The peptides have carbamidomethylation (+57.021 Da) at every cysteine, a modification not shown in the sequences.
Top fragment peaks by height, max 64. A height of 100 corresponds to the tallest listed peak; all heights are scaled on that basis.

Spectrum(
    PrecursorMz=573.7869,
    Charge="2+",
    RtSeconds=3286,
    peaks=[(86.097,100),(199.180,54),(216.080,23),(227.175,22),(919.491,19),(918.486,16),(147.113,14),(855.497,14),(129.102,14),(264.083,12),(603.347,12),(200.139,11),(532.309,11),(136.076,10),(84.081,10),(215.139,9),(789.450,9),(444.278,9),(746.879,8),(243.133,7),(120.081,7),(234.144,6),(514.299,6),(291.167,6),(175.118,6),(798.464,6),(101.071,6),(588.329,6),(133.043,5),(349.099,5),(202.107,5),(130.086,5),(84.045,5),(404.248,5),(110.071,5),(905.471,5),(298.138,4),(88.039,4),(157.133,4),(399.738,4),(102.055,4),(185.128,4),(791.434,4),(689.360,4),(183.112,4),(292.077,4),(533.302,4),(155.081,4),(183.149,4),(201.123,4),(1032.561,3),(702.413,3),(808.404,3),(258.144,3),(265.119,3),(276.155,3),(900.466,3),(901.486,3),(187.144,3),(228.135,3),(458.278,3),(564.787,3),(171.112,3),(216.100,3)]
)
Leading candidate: CMGPLGSPLSK
Conf.: 99%
Lower-ranked matches: n/a
Modifications: only the fixed ones; Chemical formula: C48H83N13O15S2; Share of listed intensity explained: 39%; Order not shown by the fragments: C1-M2, P4-L5, G6-S7, P8-L9
Matched peaks: K-NH3 immonium = 84.081, L/I immonium = 86.097, y1-H2O+ = 129.102, y1-NH3+ = 130.086, a1+ = 133.043, y1+ = 147.113, y2+ = 234.144, internal LGS = 258.144, a2+ = 264.083, b2+ = 292.077, b3+ = 349.099, y8++ = 399.738, y4+ = 444.278, p-H2O++ = 564.787, y6+ = 588.329, y8+ = 798.464, y9+ = 855.497

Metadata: Proteins were digested with trypsin. The spectra come from Q Exactive HF-X, and fragmentation was by HCD.